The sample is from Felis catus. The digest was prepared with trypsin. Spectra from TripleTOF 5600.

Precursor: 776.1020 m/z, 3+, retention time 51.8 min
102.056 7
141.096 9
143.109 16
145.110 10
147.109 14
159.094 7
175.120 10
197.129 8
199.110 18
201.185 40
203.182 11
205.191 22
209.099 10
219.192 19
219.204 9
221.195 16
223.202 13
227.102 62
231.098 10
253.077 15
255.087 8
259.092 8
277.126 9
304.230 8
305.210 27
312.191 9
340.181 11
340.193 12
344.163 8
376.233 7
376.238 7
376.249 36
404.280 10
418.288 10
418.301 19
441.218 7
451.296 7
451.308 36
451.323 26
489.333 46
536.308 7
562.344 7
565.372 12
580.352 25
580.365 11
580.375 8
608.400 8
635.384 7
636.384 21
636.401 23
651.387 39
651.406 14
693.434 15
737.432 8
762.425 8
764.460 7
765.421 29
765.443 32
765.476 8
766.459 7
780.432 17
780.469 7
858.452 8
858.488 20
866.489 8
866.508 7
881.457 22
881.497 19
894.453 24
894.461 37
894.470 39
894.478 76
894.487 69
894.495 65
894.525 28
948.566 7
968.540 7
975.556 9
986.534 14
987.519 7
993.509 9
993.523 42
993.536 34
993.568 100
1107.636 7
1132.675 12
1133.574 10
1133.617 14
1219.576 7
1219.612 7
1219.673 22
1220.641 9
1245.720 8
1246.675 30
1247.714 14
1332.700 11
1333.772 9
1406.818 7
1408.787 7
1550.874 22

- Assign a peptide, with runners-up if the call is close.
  {"[+304.2054]-ALFEEVPELLTEAEK[+304.2054]": "99%"}

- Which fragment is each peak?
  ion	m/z
b6	993.568
b5	894.487
b2	489.333
b1	376.249
b4	765.443
y1	451.323
b3	636.401
b8	1219.673
y5	881.497
y4	780.432
y3	651.406
y2	580.365
b6-H2O	975.556
y9	1333.772
a3	608.400
y4-H2O	762.425
immonium E	102.056
y2-H2O	562.344
y7	1107.636

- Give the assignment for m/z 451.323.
  The annotation at m/z 451.323 is y1, which stands for the last residue (K), charge 1+.

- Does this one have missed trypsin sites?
  No missed cleavages.

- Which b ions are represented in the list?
  b1, b2, b3, b4, b5, b6 and b8.